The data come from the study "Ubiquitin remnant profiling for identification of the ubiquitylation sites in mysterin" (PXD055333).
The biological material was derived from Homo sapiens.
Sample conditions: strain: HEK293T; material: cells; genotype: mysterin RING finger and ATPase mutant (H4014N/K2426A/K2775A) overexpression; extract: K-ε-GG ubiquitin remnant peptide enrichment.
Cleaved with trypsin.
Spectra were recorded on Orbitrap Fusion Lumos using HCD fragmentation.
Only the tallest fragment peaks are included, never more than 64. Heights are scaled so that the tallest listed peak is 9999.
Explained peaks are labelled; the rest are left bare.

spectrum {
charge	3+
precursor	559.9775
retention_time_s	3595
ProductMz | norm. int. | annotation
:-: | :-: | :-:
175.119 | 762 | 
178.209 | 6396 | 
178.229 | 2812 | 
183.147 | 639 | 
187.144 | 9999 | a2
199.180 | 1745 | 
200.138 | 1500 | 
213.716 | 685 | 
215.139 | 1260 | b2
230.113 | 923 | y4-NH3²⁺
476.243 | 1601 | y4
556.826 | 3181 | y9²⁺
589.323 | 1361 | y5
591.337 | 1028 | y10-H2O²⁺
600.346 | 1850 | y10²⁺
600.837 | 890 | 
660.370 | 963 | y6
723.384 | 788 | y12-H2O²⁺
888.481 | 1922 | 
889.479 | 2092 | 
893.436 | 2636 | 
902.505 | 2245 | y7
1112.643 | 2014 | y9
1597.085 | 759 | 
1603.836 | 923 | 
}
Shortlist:
1) TIYTSPIK[GG]ALSNQK (99%)
Formula: C74H124N20O24
Matched intensity: 53%
Bond coverage: 7 of 13
Precursor neutral mass: 1676.911 Da